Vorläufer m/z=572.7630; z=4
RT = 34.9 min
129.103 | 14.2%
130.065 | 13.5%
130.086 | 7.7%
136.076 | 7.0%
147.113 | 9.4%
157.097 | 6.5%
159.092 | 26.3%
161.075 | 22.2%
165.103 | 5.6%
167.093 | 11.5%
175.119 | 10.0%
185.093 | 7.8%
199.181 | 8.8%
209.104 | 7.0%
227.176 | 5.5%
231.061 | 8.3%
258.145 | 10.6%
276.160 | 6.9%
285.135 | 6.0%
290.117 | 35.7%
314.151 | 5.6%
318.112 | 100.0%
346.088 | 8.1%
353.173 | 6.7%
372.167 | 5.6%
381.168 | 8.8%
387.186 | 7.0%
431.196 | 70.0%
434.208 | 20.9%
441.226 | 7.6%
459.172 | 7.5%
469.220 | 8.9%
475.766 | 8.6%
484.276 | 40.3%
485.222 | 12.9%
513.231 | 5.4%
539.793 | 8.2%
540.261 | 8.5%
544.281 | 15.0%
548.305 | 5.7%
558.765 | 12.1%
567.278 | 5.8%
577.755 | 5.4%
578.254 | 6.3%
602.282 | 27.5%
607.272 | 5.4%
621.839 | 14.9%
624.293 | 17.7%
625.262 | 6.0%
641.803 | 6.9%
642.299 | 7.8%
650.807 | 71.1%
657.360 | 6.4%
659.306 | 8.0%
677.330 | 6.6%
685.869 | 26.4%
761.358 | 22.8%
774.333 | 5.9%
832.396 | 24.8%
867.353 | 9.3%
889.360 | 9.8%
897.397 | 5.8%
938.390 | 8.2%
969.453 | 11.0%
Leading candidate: [+57.0215]-MEIIDDDVPSFHAHGYQEK
Probability correct: 0.70
Close rivals: n/a
Observed mass: 2287.023 Da
Fragment assignments: 147.113 y1, 567.278 y4, 761.358 y6, 832.396 y7, 969.453 y8, 558.765 y9²⁺, 602.282 y10²⁺, 650.807 y11²⁺, 434.208 y11³⁺, 318.112 b2, 431.196 b3, 544.281 b4, 659.306 b5, 774.333 b6, 889.360 b7, 129.103 y1-H2O, 130.086 y1-NH3, 258.145 y2-H2O, 387.186 y3-NH3, 607.272 y5-NH3, 641.803 y11-H2O²⁺, 642.299 y11-NH3²⁺, 161.075 a1, 290.117 a2, 157.097 internal-PS-CO, 185.093 internal-PS, 199.181 internal-II-CO, 209.104 internal-HA, 227.176 internal-II, 231.061 internal-DD, 285.135 internal-FH, 346.088 internal-DDD, 372.167 internal-SFH, 459.172 internal-IDDD, 469.220 internal-PSFH, 540.261 internal-PSFHA, 136.076 imm(Y)

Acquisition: The biological material was derived from Homo sapiens. Sample conditions: material: lens fiber cells; extract: urea-insoluble fraction. enzyme=trypsin. MS2 spectra: HCD, acquired on Q Exactive.